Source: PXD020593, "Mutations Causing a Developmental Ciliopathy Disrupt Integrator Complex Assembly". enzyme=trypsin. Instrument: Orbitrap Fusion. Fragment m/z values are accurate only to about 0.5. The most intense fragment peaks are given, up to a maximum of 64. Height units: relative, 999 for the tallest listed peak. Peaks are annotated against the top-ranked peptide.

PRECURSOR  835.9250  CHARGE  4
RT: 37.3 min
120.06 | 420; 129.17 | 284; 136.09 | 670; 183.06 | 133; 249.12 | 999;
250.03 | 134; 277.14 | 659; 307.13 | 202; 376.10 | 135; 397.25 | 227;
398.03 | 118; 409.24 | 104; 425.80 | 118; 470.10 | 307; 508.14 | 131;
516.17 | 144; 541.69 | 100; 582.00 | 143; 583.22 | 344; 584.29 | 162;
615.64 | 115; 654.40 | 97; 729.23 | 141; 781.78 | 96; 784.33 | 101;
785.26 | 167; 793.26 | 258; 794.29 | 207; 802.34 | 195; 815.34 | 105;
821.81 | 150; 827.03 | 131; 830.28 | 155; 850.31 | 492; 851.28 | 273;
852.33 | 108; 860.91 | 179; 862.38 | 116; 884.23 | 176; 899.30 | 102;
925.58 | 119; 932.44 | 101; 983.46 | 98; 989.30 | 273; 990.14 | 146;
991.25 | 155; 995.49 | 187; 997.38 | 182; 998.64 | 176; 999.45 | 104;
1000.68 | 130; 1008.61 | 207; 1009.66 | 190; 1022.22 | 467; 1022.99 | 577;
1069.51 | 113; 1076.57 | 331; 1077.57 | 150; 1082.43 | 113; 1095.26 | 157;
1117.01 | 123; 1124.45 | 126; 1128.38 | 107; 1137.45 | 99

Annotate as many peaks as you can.
307.13 → y2
470.10 → y3
583.22 → y4
793.26 → y6
397.25 → y6^2+
850.31 → y7
425.80 → y7^2+
997.38 → y8
1008.61 → y17^2+
1022.22 → y27^3+
1076.57 → y28^3+
277.14 → b2
376.10 → b3
784.33 → b7
785.26 → b14^2+
1137.45 → b20^2+
516.17 → b5-18
249.12 → a2
120.06 → Imm-F
136.09 → Imm-Y
584.29 → y4 13C
851.28 → y7 13C

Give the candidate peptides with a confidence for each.
IYVASIHPDLSEEDIKSVFEAFGPILYC[+57.0215]K
Confidence in the match: almost certain

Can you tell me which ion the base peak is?
m/z 249.12 represents a2, namely the first 2 residues (IY), charge 1+, minus CO.

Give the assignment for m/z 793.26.
Ion y6 is the peak at m/z 793.26: the last 6 residues (PILYCK), charge 1+.

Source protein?
Poly(U)-binding-splicing factor hfp (hfp, Q8T6B9, Drosophila melanogaster), residues 229 to 257.